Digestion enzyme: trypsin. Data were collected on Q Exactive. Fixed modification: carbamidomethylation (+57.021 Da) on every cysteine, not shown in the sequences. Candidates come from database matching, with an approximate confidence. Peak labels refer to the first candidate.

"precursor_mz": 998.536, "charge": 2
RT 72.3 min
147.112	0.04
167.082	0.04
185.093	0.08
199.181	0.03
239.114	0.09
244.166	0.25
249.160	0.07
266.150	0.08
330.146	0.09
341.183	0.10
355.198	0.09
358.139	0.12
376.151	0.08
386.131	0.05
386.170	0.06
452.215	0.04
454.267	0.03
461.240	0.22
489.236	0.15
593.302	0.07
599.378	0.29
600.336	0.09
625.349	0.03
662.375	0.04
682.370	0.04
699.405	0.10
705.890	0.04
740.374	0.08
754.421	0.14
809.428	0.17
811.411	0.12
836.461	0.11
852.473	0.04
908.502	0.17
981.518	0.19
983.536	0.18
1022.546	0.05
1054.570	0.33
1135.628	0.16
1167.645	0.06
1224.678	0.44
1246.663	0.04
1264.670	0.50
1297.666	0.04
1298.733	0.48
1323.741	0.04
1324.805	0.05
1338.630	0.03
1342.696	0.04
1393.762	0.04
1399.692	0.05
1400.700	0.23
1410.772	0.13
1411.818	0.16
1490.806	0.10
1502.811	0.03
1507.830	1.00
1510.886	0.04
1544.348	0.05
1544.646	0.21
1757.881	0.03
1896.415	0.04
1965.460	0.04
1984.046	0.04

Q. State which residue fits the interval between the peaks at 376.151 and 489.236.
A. The spacing comes out at 113.085. That corresponds to leucine or isoleucine (L/I), residue mass 113.084.

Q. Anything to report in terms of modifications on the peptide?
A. Yes, this peptide carries cyclisation to pyroglutamate on the N-terminus.

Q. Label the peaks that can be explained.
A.
mz,ion
147.112,y1 +K
244.166,y2 +P
600.336,y5 +NLE
699.405,y6 +V
836.461,y7 +H
983.536,y8 +F
1054.570,y9 +A
1167.645,y10 +I
1224.678,y11 +G
1323.741,y12 +V
662.375,y12++
1410.772,y13 +S
705.890,y13++
1507.830,y14 +P
754.421,y14++
376.151,b3 +(-17.03)-QTY
489.236,b4 +I
1297.666,b12
355.198,y3-H2O
682.370,y6-NH3
1393.762,y13-NH3
1490.806,y14-NH3
358.139,b3-H2O
811.411,b8-H2O
185.093,a2
461.240,a4
341.183,internal PSVG
454.267,internal PSVGI

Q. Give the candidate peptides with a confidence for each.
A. (-17.03)-QTYIPSVGIAFHVNLEPK (confidence 99%)